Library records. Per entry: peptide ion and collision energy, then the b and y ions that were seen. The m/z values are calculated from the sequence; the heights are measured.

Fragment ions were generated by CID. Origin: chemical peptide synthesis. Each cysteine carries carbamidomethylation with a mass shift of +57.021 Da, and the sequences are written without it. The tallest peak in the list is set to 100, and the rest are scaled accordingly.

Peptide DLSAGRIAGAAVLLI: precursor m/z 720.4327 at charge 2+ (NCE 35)
229.118: 1 b2
245.186: 3 y2
358.270: 2 y3
387.187: 1 b4
421.230: 1 b9^2
457.338: 3 y4
492.267: 2 b11^2
498.832: 1 y10^2
527.343: 1 y11^2
528.376: 3 y5
541.801: 23 b12^2
562.861: 6 y12^2
598.343: 79 b13^2
600.310: 2 b6
606.377: 2 y13^2
654.885: 100 b14^2
656.434: 6 y7
713.394: 2 b7
727.471: 1 y8
784.431: 5 b8
840.555: 1 y9
841.453: 1 b9
912.490: 6 b10
983.527: 8 b11
996.656: 1 y10
1053.678: 1 y11
1082.595: 13 b12
1124.715: 1 y12
1195.679: 13 b13
1211.747: 1 y13
1308.763: 1 b14

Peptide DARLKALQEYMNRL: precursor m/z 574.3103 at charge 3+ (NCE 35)
172.090: 1 b3^2
187.071: 3 b2
267.147: 3 y4^2
288.203: 5 y2
292.679: 3 b5^2
328.198: 9 b6^2
343.172: 11 b3
348.679: 10 y5^2
384.740: 18 b7^2
402.246: 27 y3
413.200: 8 y6^2
448.769: 8 b8^2
456.257: 25 b4
477.229: 6 y7^2
513.291: 23 b9^2
533.286: 77 y4
584.352: 22 b5
594.822: 6 b10^2
633.337: 13 y10^2
655.389: 21 b6
660.342: 15 b11^2
689.879: 9 y11^2
696.350: 100 y5
717.364: 9 b12^2
768.473: 30 b7
795.414: 58 b13^2
803.448: 4 y13^2
825.392: 88 y6
896.531: 8 b8
953.451: 20 y7
1025.574: 2 b9
1066.535: 2 y8
1137.572: 1 y9
1319.678: 1 b11

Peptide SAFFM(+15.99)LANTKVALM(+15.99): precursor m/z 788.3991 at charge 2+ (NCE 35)
279.137: 37 y2
306.145: 4 b3
350.174: 22 y3
432.236: 1 y8^2
449.243: 16 y4
453.213: 6 b4
562.296: 5 y10^2
564.281: 5 b10^2
577.338: 40 y5
600.249: 12 b5
613.816: 10 b11^2
635.830: 30 y11^2
649.334: 40 b12^2
678.385: 44 y6
705.876: 63 b13^2
709.365: 23 y12^2
713.333: 40 b6
744.883: 8 y13^2
792.428: 4 y7
863.466: 60 y8
898.413: 17 b8
976.550: 36 y9
999.460: 31 b9
1123.585: 21 y10
1127.555: 27 b10
1226.624: 74 b11
1270.653: 5 y11
1297.661: 100 b12
1410.745: 87 b13

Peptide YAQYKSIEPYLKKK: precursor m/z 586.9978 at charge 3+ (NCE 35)
202.155: 1 y3^2
235.108: 16 b2
275.208: 5 y2
340.229: 1 y5^2
363.166: 14 b3
371.182: 2 b6^2
388.755: 100 y6^2
403.303: 6 y3
427.724: 2 b7^2
453.276: 4 y7^2
492.245: 14 b8^2
509.818: 3 y8^2
516.387: 14 y4
526.230: 10 b4
540.772: 8 b9^2
553.334: 13 y9^2
617.382: 18 y10^2
622.303: 5 b10^2
654.325: 4 b5
679.450: 17 y5
698.914: 70 y11^2
741.357: 9 b6
762.943: 86 y12^2
776.503: 83 y6
798.461: 48 y13^2
806.940: 71 b13^2
854.441: 12 b7
905.545: 7 y7
983.483: 65 b8
1018.630: 1 y8
1080.536: 1 b9
1105.662: 5 y9
1233.757: 2 y10
1243.599: 2 b10
1356.683: 4 b11
1396.820: 1 y11
1484.778: 1 b12

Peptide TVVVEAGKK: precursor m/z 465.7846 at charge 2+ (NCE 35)
147.113: 3 y1
201.123: 33 b2
202.137: 3 y4^2
275.208: 4 y2
300.192: 1 b3
316.192: 1 y6^2
332.229: 1 y3
365.727: 45 y7^2
392.732: 1 b8^2
399.260: 1 b4
403.266: 1 y4
415.261: 1 y8^2
528.303: 1 b5
532.309: 1 y5
599.340: 1 b6
631.377: 1 y6
656.361: 6 b7
730.446: 100 y7
784.456: 10 b8
829.514: 1 y8

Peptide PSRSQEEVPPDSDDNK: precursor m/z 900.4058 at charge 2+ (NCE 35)
261.156: 3 y2
341.193: 1 b3
376.183: 4 y3
428.225: 1 b4
444.191: 1 y8^2
457.222: 1 b8^2
491.210: 1 y4
556.284: 2 b5
558.246: 1 y10^2
578.242: 20 y5
685.326: 6 b6
693.269: 2 y6
712.818: 1 b13^2
730.313: 1 y13^2
770.332: 2 b14^2
790.321: 4 y7
808.363: 1 y14^2
814.369: 44 b7
827.353: 6 b15^2
887.374: 89 y8
913.437: 100 b8
986.443: 7 y9
1010.490: 4 b9
1107.543: 1 b10
1115.485: 2 y10
1222.570: 27 b11
1244.528: 1 y11
1309.602: 1 b12
1424.629: 7 b13
1459.618: 1 y13
1539.656: 14 b14
1653.699: 1 b15

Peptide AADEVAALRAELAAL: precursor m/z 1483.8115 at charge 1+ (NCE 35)
486.219: 1 b5
516.303: 1 y5
557.257: 1 b6
587.340: 1 y6
628.294: 2 b7
741.378: 2 b8
743.441: 2 y7
856.525: 2 y8
897.479: 6 b9
927.562: 3 y9
968.516: 2 b10
998.599: 3 y10
1097.559: 41 b11
1097.668: 41 y11
1210.643: 3 b12
1226.710: 100 y12
1281.680: 6 b13
1341.737: 9 y13
1352.717: 11 b14
1412.774: 1 y14

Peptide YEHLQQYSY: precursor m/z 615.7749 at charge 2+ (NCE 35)
182.081: 11 y1
269.113: 49 y2
272.132: 1 b4^2
293.113: 3 b2
336.161: 1 b5^2
400.190: 1 b6^2
430.172: 6 b3
432.177: 22 y3
469.722: 5 y7^2
481.722: 16 b7^2
525.238: 100 b8^2
534.243: 4 y8^2
543.256: 16 b4
560.235: 23 y4
671.315: 34 b5
688.294: 8 y5
799.373: 47 b6
801.378: 3 y6
938.437: 2 y7
962.437: 85 b7
1049.469: 47 b8
1067.479: 2 y8

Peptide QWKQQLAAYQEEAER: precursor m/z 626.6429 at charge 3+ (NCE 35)
175.119: 1 y1
222.124: 1 b3^2
286.153: 2 b4^2
304.162: 11 y2
315.145: 5 b2
317.146: 1 y5^2
350.182: 1 b5^2
375.199: 34 y3
381.175: 14 y6^2
406.724: 15 b6^2
462.707: 50 y7^2
477.761: 51 b8^2
498.225: 28 y8^2
504.241: 52 y4
533.744: 28 y9^2
559.293: 55 b9^2
571.299: 9 b4
590.286: 8 y10^2
623.322: 1 b10^2
633.284: 89 y5
654.315: 3 y11^2
687.844: 33 b11^2
699.357: 3 b5
718.344: 2 y12^2
752.365: 24 b12^2
761.342: 100 y6
782.392: 27 y13^2
787.884: 6 b13^2
812.441: 10 b6
852.405: 20 b14^2
875.431: 7 y14^2
883.478: 11 b7
924.406: 78 y7
954.516: 16 b8
995.443: 62 y8
1066.480: 23 y9
1117.579: 8 b9
1179.564: 2 y10
1245.637: 1 b10
1374.680: 1 b11
1435.681: 1 y12

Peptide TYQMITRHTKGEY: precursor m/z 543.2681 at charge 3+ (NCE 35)
182.081: 2 y1
265.118: 7 b2
299.148: 1 y5^2
311.124: 1 y2
367.677: 1 y6^2
368.145: 1 y3
393.177: 2 b3
445.728: 1 y7^2
447.729: 1 b7^2
496.240: 8 y4
496.251: 8 y8^2
516.258: 1 b8^2
524.217: 1 b4
552.793: 4 y9^2
566.782: 1 b9^2
597.288: 2 y5
618.314: 18 y10^2
630.830: 2 b10^2
637.301: 1 b5
659.340: 1 b11^2
682.343: 100 y11^2
723.862: 14 b12^2
734.347: 5 y6
738.349: 1 b6
763.875: 10 y12^2
890.448: 1 y7
894.450: 1 b7
991.496: 1 y8
1031.509: 1 b8
1104.580: 1 y9